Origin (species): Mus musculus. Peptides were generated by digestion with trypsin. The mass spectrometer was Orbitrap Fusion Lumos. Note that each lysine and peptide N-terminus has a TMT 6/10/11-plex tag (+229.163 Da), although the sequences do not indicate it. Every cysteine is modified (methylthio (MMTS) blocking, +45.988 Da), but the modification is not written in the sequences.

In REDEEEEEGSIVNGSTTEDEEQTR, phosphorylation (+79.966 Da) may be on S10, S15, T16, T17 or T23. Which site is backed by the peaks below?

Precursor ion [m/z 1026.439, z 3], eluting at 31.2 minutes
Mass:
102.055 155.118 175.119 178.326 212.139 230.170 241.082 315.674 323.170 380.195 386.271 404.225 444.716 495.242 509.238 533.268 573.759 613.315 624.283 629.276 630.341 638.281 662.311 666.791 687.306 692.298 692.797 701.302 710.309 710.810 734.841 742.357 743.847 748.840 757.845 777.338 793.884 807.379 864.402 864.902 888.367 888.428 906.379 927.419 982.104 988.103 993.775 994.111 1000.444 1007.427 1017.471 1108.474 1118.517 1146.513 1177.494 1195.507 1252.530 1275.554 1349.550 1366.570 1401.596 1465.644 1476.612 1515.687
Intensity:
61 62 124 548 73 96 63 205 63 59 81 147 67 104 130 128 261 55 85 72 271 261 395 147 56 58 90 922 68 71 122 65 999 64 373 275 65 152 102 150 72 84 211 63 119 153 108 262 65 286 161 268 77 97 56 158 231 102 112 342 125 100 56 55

For y10 at 1195.507, y11 at 1252.530 and y12 at 1366.570, S10 gives a match and placement on S15 gives none. The ion evidence from y9 at 1108.474, y11 at 1252.530 and y12 at 1366.570 matches a modified S10 and not a modification on T16. With the modification on S10 there is a fit to y8 at 1007.427, y9 at 1108.474 and y12 at 1366.570; with it on T17 there is not. Localized to S10: REDEEEEEGS(ph)IVNGSTTEDEEQTR.

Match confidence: almost certain
What each peak is:
- 701.302: b10-H3PO4(2+)
- 662.311: y5
- 757.845: b11-H3PO4(2+)
- 1366.570: y12
- 1007.427: y8
- 777.338: y6
- 630.341: b3
- 1108.474: y9
- 994.111: parent-H3PO4(3+) isotope
- 638.281: b8(2+)
- 573.759: b7(2+)
- 1252.530: y11
- 906.379: y7
- 315.674: b3(2+)
- 1017.471: b6
- 1195.507: y10
- 807.379: b12-H3PO4(2+)
- 864.902: b13-H3PO4(2+) isotope
- 404.225: y3
- 666.791: b9(2+)
- 509.238: b6(2+)
- 533.268: y4
- 175.119: y1
- 1349.550: y12-NH3
- 993.775: parent-H3PO4(3+)
- 864.402: b13-H3PO4(2+)
- 1275.554: b8
- 1465.644: y13
- 1146.513: b7
- 230.170: cleaved tag
- 888.428: b5
- 386.271: b1
- 1118.517: a7
- 888.367: y7-H2O
- 629.276: b8-H2O(2+)
- 444.716: b5(2+)
- 742.357: b4-NH3
- 1000.444: b6-NH3
- 102.055: immonium E
- 380.195: b4(2+)
- 1177.494: y10-H2O
- 613.315: b3-NH3